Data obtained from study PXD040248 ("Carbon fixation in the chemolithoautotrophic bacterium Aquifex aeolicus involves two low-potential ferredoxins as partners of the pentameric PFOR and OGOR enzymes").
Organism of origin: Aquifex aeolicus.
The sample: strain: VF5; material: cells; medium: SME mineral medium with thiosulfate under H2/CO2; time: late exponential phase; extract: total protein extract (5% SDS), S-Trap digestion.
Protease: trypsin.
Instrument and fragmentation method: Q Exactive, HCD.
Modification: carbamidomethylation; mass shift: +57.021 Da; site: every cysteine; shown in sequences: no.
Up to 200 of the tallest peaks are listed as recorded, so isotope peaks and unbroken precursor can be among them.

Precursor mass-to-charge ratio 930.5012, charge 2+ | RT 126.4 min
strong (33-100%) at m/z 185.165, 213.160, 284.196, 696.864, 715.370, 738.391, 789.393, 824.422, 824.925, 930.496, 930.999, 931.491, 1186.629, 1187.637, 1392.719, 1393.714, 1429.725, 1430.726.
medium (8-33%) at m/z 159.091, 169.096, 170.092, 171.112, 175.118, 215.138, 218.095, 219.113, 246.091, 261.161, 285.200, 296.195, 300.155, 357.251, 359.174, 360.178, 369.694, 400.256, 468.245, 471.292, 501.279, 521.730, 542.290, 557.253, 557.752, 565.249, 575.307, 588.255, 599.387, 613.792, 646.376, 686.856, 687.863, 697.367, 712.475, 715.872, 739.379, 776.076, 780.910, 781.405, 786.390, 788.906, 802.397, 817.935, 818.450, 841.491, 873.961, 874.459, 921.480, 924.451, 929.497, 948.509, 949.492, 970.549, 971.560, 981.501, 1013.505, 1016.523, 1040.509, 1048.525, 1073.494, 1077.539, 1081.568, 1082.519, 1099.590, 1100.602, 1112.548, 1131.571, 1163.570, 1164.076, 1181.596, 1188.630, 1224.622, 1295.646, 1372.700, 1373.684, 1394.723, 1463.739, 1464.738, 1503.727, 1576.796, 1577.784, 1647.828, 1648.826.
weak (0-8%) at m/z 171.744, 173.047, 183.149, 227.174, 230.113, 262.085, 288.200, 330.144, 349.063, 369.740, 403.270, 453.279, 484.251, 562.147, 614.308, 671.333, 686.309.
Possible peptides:
- LVAFGWSEEEIKNPIK, probability 99%
Modifications: none
Chemical formula: C87H134N20O25
Calculated mass: 1858.9829 Da
Mass error: +2.7 ppm
Intensity explained: 51%
Bond coverage: 12 of 15
Source protein: Glutamate synthase [NADPH] large chain (gltB, O67512)
Neutral mass: 1858.988 Da
Fragment ions:
357.251 y(3)
471.292 y(4)
599.387 y(5)
712.475 y(6)
970.549 y(8)
1099.590 y(9)
1186.629 y(10)
1372.700 y(11)
686.856 y(11)++
1429.725 y(12)
715.370 y(12)++
1576.796 y(13)
788.906 y(13)++
1647.828 y(14)
824.422 y(14)++
873.961 y(15)++
213.160 b(2)
284.196 b(3)
1503.727 b(13)
453.279 y(4)-H2O
1081.568 y(9)-H2O
185.165 a(2)
921.480 parent-H2O++
930.496 parent++
171.112 VA internal
219.113 AF internal
159.091 immonium W
285.200 b(3) M+1
715.872 y(12)++ M+1
824.925 y(14)++ M+1
874.459 y(15)++ M+1
930.999 parent++ M+1
971.560 y(8) M+1
1100.602 y(9) M+1
1187.637 y(10) M+1
1188.630 y(10) M+2
1430.726 y(12) M+1
1648.826 y(14) M+1